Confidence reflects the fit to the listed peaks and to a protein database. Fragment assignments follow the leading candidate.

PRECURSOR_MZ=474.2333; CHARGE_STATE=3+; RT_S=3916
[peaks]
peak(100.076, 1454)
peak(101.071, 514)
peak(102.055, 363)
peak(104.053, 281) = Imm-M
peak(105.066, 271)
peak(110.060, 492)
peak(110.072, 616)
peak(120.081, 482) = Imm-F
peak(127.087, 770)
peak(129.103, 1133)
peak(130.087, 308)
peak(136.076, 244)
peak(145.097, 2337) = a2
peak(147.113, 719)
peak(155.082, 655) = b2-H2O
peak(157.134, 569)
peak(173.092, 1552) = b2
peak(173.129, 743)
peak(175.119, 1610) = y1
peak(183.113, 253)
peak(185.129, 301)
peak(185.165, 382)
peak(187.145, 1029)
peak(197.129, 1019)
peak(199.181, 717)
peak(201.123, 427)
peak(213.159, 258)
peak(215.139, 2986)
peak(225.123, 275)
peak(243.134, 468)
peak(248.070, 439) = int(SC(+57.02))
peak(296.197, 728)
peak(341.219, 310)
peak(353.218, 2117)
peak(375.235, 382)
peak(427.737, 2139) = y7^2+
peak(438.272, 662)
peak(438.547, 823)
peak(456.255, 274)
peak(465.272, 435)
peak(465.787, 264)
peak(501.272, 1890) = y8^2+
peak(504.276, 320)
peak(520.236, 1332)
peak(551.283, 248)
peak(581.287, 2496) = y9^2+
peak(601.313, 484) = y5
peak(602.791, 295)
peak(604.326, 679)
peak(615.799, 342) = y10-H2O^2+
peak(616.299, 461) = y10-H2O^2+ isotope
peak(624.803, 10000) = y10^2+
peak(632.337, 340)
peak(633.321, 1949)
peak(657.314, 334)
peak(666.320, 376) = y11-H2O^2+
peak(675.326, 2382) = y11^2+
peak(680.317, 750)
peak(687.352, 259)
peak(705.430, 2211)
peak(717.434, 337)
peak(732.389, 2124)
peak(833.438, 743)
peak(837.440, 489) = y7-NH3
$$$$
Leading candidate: ATSC(+57.02)FPRPMTPR
Chance of being right: 0.99
Close rivals: none found
Formula: C60H97N19O17S2
Calculated mass: 1419.6751 Da
Precursor mass error: +2.1 ppm
Explained intensity: 45%
Cleavages seen: 7 of 11
Observed mass: 1419.678 Da
Residues the ladder does not order: P6-R7, P8-P11

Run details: Sample origin: Homo sapiens. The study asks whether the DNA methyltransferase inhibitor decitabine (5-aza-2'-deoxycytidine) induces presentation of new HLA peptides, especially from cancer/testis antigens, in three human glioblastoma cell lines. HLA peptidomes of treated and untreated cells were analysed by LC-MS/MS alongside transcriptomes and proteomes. Sample conditions: material: glioblastoma cell line cells. MS/MS fragmentation: HCD.